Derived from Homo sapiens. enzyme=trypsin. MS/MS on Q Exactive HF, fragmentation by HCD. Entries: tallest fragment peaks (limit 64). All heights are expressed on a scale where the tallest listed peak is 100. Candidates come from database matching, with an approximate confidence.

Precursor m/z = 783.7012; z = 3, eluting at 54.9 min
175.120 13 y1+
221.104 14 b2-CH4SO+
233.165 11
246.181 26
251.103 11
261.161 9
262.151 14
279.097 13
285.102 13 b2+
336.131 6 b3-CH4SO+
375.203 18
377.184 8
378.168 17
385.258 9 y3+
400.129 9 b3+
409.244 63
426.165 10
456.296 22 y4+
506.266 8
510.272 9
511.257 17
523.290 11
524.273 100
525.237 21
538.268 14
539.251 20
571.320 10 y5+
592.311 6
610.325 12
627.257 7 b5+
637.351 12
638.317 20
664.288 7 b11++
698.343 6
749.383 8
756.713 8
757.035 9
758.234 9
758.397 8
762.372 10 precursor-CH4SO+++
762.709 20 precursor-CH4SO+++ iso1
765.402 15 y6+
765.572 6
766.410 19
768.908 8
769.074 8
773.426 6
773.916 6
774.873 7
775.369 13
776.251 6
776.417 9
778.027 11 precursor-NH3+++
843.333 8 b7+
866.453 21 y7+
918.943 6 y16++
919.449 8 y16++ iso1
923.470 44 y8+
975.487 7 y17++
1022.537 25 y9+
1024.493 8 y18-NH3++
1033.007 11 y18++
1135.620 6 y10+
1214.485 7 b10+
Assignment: M(ox)HDLNTDQENLVGTH(cam)DAPIR (prob. 0.85)
Monoisotopic mass: 2348.0815 Da | Precursor mass error: +0.1 ppm | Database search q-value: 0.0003 | From protein: Mitotic checkpoint protein BUB3 (BUB3, O43684) | Organism: Homo sapiens